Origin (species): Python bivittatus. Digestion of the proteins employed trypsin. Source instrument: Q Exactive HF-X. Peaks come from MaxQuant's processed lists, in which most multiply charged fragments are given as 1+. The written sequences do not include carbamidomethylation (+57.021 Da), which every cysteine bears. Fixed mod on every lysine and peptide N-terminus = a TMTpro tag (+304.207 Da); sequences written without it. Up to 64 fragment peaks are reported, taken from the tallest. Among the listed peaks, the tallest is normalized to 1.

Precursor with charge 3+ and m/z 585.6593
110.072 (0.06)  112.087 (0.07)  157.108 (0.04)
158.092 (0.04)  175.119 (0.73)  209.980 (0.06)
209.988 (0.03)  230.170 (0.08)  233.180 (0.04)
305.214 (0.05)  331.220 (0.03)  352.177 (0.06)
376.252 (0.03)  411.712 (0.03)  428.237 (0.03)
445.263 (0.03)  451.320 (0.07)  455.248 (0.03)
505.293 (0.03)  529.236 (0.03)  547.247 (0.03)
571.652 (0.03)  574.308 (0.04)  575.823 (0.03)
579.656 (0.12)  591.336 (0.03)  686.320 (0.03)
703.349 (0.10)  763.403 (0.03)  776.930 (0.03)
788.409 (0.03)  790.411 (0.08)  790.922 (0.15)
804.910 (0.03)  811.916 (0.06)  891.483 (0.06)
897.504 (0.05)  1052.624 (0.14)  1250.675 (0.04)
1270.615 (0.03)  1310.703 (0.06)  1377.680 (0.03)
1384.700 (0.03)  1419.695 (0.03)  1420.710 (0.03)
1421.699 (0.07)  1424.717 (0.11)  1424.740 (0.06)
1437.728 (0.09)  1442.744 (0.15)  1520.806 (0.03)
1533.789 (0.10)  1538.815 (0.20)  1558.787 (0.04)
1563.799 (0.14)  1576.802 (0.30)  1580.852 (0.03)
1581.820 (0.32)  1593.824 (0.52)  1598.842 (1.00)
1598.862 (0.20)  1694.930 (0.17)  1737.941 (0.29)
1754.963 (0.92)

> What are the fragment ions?
imm. R-NH3	112.087
y1-H2O	157.108
y1-NH3	158.092
y1	175.119
cleaved tag	305.214
y2	331.220
y5^2+	352.177
b1	376.252
y3-NH3	428.237
y3	445.263
b2	505.293
int(EENR)	529.236
y4	574.308
precursor-H2O^3+	579.656
b5^2+	591.336
y5-NH3	686.320
y5	703.349
b4	1052.624
y7	1250.675
b6	1310.703
b7	1424.740
b8	1580.852
precursor	1754.963

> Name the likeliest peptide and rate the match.
AEKDEENRR, probability 99%